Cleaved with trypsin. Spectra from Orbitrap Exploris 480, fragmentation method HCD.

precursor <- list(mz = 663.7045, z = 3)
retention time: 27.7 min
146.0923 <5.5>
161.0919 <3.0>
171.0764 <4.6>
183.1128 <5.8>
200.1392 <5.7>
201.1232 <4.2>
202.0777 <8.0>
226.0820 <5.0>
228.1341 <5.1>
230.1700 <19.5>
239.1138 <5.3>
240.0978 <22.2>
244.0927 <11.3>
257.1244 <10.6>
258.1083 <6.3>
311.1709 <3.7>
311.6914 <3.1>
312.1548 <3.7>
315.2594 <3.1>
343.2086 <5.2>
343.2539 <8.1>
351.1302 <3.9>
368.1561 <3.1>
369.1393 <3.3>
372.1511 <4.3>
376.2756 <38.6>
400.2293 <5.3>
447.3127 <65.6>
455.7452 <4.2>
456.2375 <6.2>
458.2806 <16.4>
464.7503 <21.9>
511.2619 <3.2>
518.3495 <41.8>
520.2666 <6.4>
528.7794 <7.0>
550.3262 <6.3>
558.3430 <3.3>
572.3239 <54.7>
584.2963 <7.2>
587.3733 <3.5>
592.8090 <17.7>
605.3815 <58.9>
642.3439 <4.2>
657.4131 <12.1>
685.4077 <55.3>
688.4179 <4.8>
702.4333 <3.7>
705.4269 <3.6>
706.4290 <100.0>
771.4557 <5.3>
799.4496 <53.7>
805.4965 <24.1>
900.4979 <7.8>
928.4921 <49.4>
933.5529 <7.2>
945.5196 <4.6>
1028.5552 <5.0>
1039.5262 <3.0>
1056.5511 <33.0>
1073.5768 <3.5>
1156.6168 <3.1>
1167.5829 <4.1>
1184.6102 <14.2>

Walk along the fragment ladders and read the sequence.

At charge 3+, a precursor m/z of 663.7045 gives a neutral mass of 1988.092 Da.

y ions: C-terminus first, starting mass water plus a proton (19.018):
y1 376.2756: +357.2578 = K(+229.16)
y2 447.3127: +71.0371 = A
y3 518.3495: +71.0368 = A
y4 605.3815: +87.0320 = S
y5 706.4290: +101.0475 = T
y6 805.4965: +99.0675 = V
y7 933.5529: +128.0564 = Q
Taking the last y ion from MH+ leaves 1055.55 = an open gap

Stepping through the b ions from the N-terminus, beginning from a proton (1.007):
b1 343.2539: +342.2466 = L/I with the terminal +229.16
b2 458.2806: +115.0267 = D
b3 572.3239: +114.0433 = N
b4 685.4077: +113.0838 = L/I
b5 799.4496: +114.0419 = N
b6 928.4921: +129.0425 = E
b7 1056.5511: +128.0590 = Q
b8 1184.6102: +128.0591 = Q

The matched sequence, (tmt)-IDNLNEQQVTSAAK(tmt), has a theoretical mass of 1988.094 Da. The ladders do not distinguish L from I.

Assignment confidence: 0.99
Ions assigned: 183.1128 is VT-18 internal; 200.1392 is NL-28 internal; 201.1232 is VT internal; 226.0820 is NE-18 internal; 228.1341 is NL internal; 230.1700 is whole tag; 240.0978 is EQ-18 internal; 244.0927 is NE internal; 257.1244 is QQ internal; 258.1083 is EQ internal; 315.2594 is a1; 343.2539 is b1; 372.1511 is NEQ internal; 376.2756 is y1; 447.3127 is y2; 458.2806 is b2; 518.3495 is y3; 572.3239 is b3; 587.3733 is y4-18; 605.3815 is y4; 657.4131 is a4; 685.4077 is b4; 688.4179 is y5-18; 706.4290 is y5; 771.4557 is a5; 799.4496 is b5; 805.4965 is y6; 900.4979 is a6; 928.4921 is b6; 933.5529 is y7; 1028.5552 is a7; 1039.5262 is b7-17; 1056.5511 is b7; 1156.6168 is a8; 1167.5829 is b8-17; 1184.6102 is b8